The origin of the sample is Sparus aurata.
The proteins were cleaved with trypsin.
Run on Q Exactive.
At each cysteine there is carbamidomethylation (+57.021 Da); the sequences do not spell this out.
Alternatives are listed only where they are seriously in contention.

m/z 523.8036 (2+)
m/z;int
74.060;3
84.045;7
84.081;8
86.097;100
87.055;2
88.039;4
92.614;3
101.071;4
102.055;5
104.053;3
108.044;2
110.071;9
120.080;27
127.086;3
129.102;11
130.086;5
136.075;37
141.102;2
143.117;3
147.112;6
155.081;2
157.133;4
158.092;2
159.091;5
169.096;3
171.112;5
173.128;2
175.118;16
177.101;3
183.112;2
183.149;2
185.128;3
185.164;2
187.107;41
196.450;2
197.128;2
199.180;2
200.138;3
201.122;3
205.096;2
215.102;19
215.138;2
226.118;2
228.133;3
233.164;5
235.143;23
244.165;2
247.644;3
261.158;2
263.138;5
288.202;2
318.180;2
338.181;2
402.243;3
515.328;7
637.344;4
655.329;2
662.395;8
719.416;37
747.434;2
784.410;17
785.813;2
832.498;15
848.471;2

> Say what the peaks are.
175.118  y1 +R
288.202  y2 +I
402.243  y3 +N
515.328  y4 +I
662.395  y5 +F
719.416  y6 +G
832.498  y7 +I
215.102  b2 +DV
158.092  y1-17
88.039  a1
187.107  a2
143.117  IG-28 internal
171.112  IG internal
177.101  GF-28 internal
200.138  IN-28 internal
205.096  GF internal
228.133  IN internal
233.164  FI-28 internal
261.158  FI internal
318.180  IGF internal
86.097  immonium L/I
87.055  immonium N
120.080  immonium F

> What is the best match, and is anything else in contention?
DVIGFINIR
P(correct): 99%

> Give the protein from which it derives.
Mucin-5AC-like (LOC115574765, A0A671YMJ9), residues 407 to 415; number of other genes with the same peptide: 1.

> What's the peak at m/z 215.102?
Assignment for m/z 215.102: b2, i.e. the first 2 residues (DV), charge 1+.